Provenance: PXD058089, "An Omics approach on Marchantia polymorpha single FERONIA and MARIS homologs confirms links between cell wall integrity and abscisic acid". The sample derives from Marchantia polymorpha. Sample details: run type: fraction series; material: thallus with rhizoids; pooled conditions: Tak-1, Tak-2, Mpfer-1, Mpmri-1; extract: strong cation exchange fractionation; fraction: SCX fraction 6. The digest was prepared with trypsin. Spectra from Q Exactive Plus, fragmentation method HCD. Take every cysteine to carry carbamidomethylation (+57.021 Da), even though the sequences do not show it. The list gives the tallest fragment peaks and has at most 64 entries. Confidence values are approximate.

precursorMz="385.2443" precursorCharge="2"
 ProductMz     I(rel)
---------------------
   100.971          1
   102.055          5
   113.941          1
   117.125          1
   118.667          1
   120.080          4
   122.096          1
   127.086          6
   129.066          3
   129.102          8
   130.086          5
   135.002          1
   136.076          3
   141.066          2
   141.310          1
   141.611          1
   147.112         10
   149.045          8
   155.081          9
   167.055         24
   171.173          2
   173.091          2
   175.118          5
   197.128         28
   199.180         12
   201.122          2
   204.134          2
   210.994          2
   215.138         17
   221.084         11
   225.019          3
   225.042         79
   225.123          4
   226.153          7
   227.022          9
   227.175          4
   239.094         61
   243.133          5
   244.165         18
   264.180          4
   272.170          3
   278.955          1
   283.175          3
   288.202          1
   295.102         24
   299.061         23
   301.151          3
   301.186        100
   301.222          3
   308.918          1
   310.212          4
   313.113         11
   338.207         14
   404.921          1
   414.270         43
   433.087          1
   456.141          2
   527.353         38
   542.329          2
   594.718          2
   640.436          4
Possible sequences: {"ELLLGPK": "99%"}
Theoretical neutral mass: 768.4745 Da
Mass error: -0.6 ppm
Explained intensity: 48%
Bonds covered: 6 of 6
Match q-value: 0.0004
Ions assigned: a1 (102.06); GP-CO internal (127.09); y1-H2O (129.10); y1-NH3 (130.09); y1 (147.11); GP internal (155.08); LL-CO internal (199.18); a2 (215.14); b2-H2O (225.12); y2-H2O (226.15); LL internal (227.18); b2 (243.13); y2 (244.17); y5^2 (264.18); y3-H2O (283.18); y3 (301.19); b3-H2O (338.21); y4 (414.27); y5 (527.35); y6 (640.44)